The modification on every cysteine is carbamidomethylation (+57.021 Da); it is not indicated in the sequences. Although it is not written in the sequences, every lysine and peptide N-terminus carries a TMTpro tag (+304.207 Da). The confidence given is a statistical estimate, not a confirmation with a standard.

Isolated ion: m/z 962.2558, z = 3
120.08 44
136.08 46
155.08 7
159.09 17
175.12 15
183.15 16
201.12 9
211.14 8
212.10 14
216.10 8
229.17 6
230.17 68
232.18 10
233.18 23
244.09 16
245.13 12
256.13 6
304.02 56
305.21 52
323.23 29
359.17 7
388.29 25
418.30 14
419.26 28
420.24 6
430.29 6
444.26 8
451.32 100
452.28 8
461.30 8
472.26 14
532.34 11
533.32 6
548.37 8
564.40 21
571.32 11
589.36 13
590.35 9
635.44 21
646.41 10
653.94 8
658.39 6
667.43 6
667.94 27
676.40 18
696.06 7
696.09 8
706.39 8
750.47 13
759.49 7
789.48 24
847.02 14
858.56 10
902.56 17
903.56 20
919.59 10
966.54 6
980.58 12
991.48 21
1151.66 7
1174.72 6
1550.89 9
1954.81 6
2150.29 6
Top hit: NLGSLLKPGGFLVMVDALK
Confidence: 99%
Could also be: none
Modifications: only the fixed ones | Calculated mass: 2883.7441 Da | Precursor error: +0.5 ppm | Bond coverage: 14 of 18 | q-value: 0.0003 | Protein: Nicotinamide N-methyltransferase (Nnmt, A0ABK0M0V0) | Location: 182-200 | Protein's organism: Rattus norvegicus | Observed mass: 2883.746 Da | Order not fixed by the main ion series: P8-F11, M14-V15
Labelled peaks:
120.08 44 immonium F
136.08 46 none
155.08 7 none
159.09 17 none
175.12 15 none
183.15 16 none
201.12 9 none
211.14 8 none
212.10 14 internal-PGG
216.10 8 none
229.17 6 none
230.17 68 none
232.18 10 none
233.18 23 none
244.09 16 none
245.13 12 none
256.13 6 none
304.02 56 none
305.21 52 cleaved tag
323.23 29 none
359.17 7 internal-PGGF
388.29 25 none
418.30 14 none
419.26 28 b1
420.24 6 none
430.29 6 none
444.26 8 none
451.32 100 y1
452.28 8 none
461.30 8 none
472.26 14 internal-PGGFL
532.34 11 b2
533.32 6 none
548.37 8 none
564.40 21 y2
571.32 11 internal-PGGFLV
589.36 13 b3
590.35 9 none
635.44 21 y3
646.41 10 none
653.94 8 none
658.39 6 b4-H2O
667.43 6 none
667.94 27 b7^2
676.40 18 b4
696.06 7 none
696.09 8 none
706.39 8 none
750.47 13 y4
759.49 7 none
789.48 24 b5
847.02 14 b11^2
858.56 10 none
902.56 17 b6
903.56 20 b12^2
919.59 10 none
966.54 6 none
980.58 12 y6
991.48 21 none
1151.66 7 none
1174.72 6 y8-H2O
1550.89 9 y12
1954.81 6 none
2150.29 6 none

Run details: The sample was taken from Rattus norvegicus. Experimental condition: strain: Wistar (RjHan:WI), male; material: liver; fraction: 1. The enzyme used for digestion was trypsin. MS instrument: Q Exactive HF | fragmentation: HCD.